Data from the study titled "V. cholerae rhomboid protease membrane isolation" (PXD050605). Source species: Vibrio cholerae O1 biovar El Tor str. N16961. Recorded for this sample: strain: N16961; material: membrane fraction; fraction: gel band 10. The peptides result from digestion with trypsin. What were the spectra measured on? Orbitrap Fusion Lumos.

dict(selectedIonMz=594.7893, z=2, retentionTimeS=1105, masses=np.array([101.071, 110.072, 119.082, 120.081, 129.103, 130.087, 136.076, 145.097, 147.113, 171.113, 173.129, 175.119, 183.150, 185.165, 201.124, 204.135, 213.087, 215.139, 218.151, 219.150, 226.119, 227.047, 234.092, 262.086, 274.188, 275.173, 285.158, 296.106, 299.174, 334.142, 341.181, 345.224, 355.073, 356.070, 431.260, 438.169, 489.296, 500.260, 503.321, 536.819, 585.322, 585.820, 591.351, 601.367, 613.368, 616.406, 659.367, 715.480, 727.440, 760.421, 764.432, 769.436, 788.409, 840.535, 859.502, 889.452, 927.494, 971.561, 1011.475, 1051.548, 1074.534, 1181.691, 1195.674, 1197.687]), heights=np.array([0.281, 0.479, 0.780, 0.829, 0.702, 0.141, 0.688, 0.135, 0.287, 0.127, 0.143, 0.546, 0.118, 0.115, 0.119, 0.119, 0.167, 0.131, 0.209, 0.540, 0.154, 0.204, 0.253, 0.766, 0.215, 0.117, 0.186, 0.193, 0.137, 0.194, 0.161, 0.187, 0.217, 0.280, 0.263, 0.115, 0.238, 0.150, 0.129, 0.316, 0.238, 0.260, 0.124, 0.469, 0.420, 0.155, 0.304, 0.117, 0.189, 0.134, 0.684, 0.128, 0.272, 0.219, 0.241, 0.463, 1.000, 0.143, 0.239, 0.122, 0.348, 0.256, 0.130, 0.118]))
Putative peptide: TC[+57.0215]YYGINVAK
Chance of being right: 0.99
Precursor error: -0.4 ppm; Share of listed intensity explained: 32%; Protein's organism: Vibrio cholerae
Marked peaks:
ion	m/z
y1-18	129.10
y1-17	130.09
imm(Y)	136.08
y1	147.11
y2-17	201.12
y2	218.15
a2	234.09
b2	262.09
internal-GIN	285.16
y4	431.26
y6	601.37
y7	764.43
y8	927.49